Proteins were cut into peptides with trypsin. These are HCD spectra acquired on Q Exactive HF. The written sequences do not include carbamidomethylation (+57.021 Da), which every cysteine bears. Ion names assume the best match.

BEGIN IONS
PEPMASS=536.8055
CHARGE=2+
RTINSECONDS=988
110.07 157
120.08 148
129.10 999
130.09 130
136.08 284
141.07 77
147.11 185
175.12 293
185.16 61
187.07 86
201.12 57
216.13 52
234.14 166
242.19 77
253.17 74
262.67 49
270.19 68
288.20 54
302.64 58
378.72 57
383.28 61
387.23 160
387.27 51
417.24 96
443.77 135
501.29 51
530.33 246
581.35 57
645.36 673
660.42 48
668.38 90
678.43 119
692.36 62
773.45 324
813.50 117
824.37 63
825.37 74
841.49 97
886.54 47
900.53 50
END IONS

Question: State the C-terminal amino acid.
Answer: Arginine, symbol R.

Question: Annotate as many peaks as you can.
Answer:
y1 +R	175.12
y3 +LE	417.24
y4 +I	530.33
y5 +D	645.36
y6 +K	773.45
y6^2	387.23
y7 +I	886.54
y7^2	443.77
y8^2 +D	501.29
b2 +AD	187.07
y6-17^2	378.72

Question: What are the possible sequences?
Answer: ADIKDILER (high)
Further peaks fit a co-eluting peptide: ANYRDFGLSGHVLR, 3+, precursor 535.62. Ions: y2 288.20, y3 387.27, y5 581.35, y6 668.38, b7 824.37